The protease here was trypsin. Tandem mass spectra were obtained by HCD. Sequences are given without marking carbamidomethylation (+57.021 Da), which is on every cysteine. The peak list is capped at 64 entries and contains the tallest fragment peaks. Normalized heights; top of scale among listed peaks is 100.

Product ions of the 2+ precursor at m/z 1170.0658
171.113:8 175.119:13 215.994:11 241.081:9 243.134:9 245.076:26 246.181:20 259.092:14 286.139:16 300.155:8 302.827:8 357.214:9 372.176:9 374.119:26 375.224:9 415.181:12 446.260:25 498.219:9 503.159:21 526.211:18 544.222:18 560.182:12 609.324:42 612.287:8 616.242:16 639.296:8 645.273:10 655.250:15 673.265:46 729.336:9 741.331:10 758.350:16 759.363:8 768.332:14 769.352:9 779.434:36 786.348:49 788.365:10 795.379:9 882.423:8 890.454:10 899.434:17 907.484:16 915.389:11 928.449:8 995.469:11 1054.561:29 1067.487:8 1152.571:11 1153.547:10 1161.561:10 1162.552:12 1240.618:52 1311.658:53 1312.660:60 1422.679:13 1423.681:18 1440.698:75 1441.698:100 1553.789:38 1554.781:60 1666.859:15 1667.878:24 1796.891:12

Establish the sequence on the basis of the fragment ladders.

Precursor at m/z 1170.0658 and 2+, hence neutral mass 2338.117 Da.

y ions in order from the C-terminus, measured from water plus a proton (19.018):
y2 246.181: +227.163 = possibly K + V (order not shown)
y3 375.224: +129.043 = E
y4 446.260: +71.036 = A
y5 609.324: +163.064 = Y
y7 779.434: +170.110 = possibly A + V, or G + L/I (order not shown)
y8 907.484: +128.050 = Q
y9 1054.561: +147.077 = F
y11 1240.618: +186.057 = possibly A + D, or E + G (order not shown)
y12 1311.658: +71.040 = A
y13 1440.698: +129.040 = E
y14 1553.789: +113.091 = L/I
y15 1666.859: +113.070 = L/I
MH+ minus the last y ion: 672.27 = a gap, left open

From a start of one proton (1.007), the b ions read from the N-terminal end:
b2 171.113: +170.106 = possibly A + V, or G + L/I (order not shown)
b3 286.139: +115.026 = D
b4 415.181: +129.042 = E
b5 544.222: +129.041 = E
b6 673.265: +129.043 = E
b7 786.348: +113.083 = L/I
b8 899.434: +113.086 = L/I

Partial sequence: [gap 170.106]DEEELLEA[gap 186.057]FQ[gap 170.110]YAE[gap 227.163]. L = Leu or Ile.

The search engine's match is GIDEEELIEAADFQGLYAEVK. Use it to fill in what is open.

GI weighs 170.106, for the gap of 170.106.
AD weighs 186.064, for the gap of 186.057.
GL weighs 170.106, for the gap of 170.110.
VK weighs 227.163, for the gap of 227.163.
Its calculated mass is 2338.122 Da, and the precursor gives 2338.117.

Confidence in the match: 99%
Interpreted peaks:
y2: 246.18
y3: 375.22
y4: 446.26
y5: 609.32
y7: 779.43
y8: 907.48
y9: 1054.56
y11: 1240.62
y12: 1311.66
y13: 1440.70
y14: 1553.79
y15: 1666.86
b2: 171.11
b3: 286.14
b4: 415.18
b5: 544.22
b6: 673.27
b7: 786.35
b8: 899.43
y3-H2O: 357.21
y8-NH3: 890.45
y13-H2O: 1422.68
y13-NH3: 1423.68
b5-H2O: 526.21
b6-H2O: 655.25
b7-H2O: 768.33
a6: 645.27
p-NH3^2: 1161.56
EE-H2O internal: 241.08
EL internal: 243.13
DE internal: 245.08
EE internal: 259.09
AEV internal: 300.16
EEL internal: 372.18
DEE internal: 374.12
DEEE internal: 503.16
y12 M+1: 1312.66
y13 M+1: 1441.70
y14 M+1: 1554.78